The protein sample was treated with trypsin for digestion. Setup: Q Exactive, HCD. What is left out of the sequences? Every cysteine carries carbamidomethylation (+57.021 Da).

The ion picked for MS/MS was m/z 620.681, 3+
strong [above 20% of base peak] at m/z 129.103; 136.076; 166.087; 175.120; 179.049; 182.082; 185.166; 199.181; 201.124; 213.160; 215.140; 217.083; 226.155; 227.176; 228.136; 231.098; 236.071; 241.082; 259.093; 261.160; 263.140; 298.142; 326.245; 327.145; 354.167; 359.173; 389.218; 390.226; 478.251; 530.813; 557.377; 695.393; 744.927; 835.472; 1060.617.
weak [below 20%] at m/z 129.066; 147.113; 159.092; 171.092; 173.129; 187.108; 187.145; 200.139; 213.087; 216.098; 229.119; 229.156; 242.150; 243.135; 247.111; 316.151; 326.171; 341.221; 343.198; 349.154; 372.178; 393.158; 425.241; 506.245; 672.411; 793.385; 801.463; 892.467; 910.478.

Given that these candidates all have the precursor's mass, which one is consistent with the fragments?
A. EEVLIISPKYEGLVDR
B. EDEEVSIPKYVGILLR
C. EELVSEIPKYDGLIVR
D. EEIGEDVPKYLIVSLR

C, which is EELVSEIPKYDGLIVR. The matched b and y ions number 5 for A, 1 for B, 11 for C and 5 for D.

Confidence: near certain
Labelled peaks:
m/z 175.120: y1
m/z 557.377: y5
m/z 672.411: y6
m/z 835.472: y7
m/z 1060.617: y9
m/z 530.813: y9++
m/z 695.393: y12++
m/z 744.927: y13++
m/z 801.463: y14++
m/z 259.093: b2
m/z 372.178: b3
m/z 241.082: b2-H2O
m/z 354.167: b3-H2O
m/z 231.098: a2
m/z 298.142: int(VSE-H2O)
m/z 316.151: int(VSE)
m/z 326.245: int(LIV)
m/z 389.218: int(PKY)
m/z 136.076: Y immonium